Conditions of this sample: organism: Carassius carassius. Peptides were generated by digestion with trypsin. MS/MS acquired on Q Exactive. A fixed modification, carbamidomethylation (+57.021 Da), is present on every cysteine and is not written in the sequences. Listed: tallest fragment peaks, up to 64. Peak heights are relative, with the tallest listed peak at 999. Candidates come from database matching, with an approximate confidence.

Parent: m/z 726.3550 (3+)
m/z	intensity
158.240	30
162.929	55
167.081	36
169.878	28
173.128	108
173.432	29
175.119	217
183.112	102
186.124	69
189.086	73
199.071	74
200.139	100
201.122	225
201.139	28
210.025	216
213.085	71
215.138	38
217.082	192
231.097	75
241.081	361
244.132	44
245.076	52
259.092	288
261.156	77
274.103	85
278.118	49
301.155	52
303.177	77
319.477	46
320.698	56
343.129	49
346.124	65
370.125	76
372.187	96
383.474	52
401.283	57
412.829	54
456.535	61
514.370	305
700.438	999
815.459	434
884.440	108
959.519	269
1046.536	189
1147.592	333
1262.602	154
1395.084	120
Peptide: ISEEEAAGKDTSGSN(+0.98)GELLLR, 99%
Modified residues: deamidation on N15 | Chemical formula: C89H149N25O38 | Monoisotopic mass: 2176.0495 Da | Precursor error: -2.9 ppm | Matched intensity: 74% | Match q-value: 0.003 | Measured neutral mass: 2176.043 Da | Order not fixed by the main ion series: I1-S2, E3-K9, G13-S14, G16-E17
What each peak is: {"y(1)": 175.119, "y(3)": 401.283, "y(4)": 514.370, "y(6)": 700.438, "y(7)": 815.459, "y(9)": 959.519, "y(10)": 1046.536, "y(11)": 1147.592, "y(12)": 1262.602, "b(2)": 201.122, "b(2)-H2O": 183.112, "a(2)": 173.128, "int. GK": 186.124, "int. TS": 189.086, "int. SE-H2O": 199.071, "int. SE": 217.082, "int. EE-CO": 231.097, "int. EE-H2O": 241.081, "int. EE": 259.092, "int. SEE": 346.124, "int. AGKD": 372.187}